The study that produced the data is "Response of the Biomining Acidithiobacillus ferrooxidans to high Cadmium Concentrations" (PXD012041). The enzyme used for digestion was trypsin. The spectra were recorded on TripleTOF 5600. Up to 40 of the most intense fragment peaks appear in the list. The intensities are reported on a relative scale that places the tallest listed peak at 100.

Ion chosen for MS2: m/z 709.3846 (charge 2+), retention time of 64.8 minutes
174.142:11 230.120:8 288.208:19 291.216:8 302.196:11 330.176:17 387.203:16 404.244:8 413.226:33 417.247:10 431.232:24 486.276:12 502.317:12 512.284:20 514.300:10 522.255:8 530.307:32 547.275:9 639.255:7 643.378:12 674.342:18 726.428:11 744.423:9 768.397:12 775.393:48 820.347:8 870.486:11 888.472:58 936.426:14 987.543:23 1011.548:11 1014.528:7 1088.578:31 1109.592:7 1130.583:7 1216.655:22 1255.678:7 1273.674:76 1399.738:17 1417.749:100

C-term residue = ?
Arginine (R).

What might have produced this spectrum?
* (itraq4)-GQTVITGAEELR: near certain

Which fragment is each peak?
* 288.21 = y(2)
* 417.25 = y(3)
* 674.34 = y(6)
* 775.39 = y(7)
* 888.47 = y(8)
* 987.54 = y(9)
* 1088.58 = y(10)
* 1216.66 = y(11)
* 431.23 = b(3)
* 530.31 = b(4)
* 643.38 = b(5)
* 744.42 = b(6)
* 1130.58 = b(10)
* 413.23 = b(3)-H2O
* 726.43 = b(6)-H2O
* 302.20 = a(2)